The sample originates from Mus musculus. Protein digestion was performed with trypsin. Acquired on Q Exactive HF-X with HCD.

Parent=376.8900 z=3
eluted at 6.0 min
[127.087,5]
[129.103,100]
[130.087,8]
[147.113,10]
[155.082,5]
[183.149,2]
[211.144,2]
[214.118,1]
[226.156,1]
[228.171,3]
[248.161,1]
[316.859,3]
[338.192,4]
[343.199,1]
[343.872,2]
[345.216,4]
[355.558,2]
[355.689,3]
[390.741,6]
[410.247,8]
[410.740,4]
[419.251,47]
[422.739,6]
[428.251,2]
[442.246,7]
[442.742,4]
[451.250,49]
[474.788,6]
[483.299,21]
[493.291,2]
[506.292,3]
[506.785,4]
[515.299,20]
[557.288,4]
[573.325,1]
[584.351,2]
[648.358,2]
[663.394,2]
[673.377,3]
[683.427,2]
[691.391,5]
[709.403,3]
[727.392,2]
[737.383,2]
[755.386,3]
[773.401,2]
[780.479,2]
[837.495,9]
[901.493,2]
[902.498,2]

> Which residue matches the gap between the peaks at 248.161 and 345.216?
The spacing of 97.055 matches proline (P), whose residue mass is 97.053.

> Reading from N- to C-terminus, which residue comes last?
Lysine, K.

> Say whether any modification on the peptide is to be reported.
Yes, it has oxidation on M7.

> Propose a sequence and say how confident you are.
VKGPVRM[+15.9949]PTK
Certainty: 99%

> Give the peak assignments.
  147.113 y1
  248.161 y2
  345.216 y3
  422.739 y7^2
  901.493 y8
  451.250 y8^2
  515.299 y9^2
  228.171 b2
  129.103 y1-H2O
  130.087 y1-NH3
  428.251 y4-CH4SO
  584.351 y5-CH4SO
  780.479 y7-CH4SO
  390.741 y7-CH4SO^2
  837.495 y8-CH4SO
  419.251 y8-CH4SO^2
  442.246 y8-H2O^2
  483.299 y9-CH4SO^2
  506.292 y9-H2O^2
  506.785 y9-NH3^2
  211.144 b2-NH3
  355.558 prec-CH4SO^3
  902.498 y8+i

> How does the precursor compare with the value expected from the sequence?
Error in ppm: -0.3 (calculated m/z 376.8901).

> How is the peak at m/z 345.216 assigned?
At m/z 345.216: y3, corresponding to the last 3 residues (PTK), charge 1+.

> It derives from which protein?
Small ribosomal subunit protein uS10 (Rps20, P60867), residues 50 to 59.

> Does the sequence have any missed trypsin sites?
The count is 2, after K2 and R6.